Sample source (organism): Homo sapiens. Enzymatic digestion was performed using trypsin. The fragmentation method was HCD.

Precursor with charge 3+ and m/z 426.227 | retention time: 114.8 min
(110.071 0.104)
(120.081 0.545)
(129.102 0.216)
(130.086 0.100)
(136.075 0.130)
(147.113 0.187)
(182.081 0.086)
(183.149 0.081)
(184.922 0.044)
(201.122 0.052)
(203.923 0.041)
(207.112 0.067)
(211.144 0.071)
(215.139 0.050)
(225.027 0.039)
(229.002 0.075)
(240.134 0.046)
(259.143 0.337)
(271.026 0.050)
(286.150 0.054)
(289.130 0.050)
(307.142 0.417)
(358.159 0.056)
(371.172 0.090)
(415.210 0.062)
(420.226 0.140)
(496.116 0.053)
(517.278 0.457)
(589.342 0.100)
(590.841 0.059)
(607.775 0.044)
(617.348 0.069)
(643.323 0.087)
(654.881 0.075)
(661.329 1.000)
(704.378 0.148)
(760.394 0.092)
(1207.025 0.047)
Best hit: ERFLDVPLC[+57.0215]K
Probability correct: 0.99
Formula: C57H93N15O16S | Calculated mass: 1275.6645 Da | Cleavages seen: 6 of 9 | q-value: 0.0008 | Order not shown by the fragments: E1-R2, F3-D5
Annotation: 120.081 is imm. F; 129.102 is y1-H2O; 130.086 is y1-NH3; 147.113 is y1; 183.149 is int. PL-CO; 211.144 is int. PL; 259.143 is y4^2+; 286.150 is b2; 289.130 is y2-H2O; 307.142 is y2; 371.172 is int. PLC[+57.0215]; 415.210 is b3-H2O; 420.226 is y3; 517.278 is y4; 643.323 is b5-H2O; 661.329 is b5; 760.394 is b6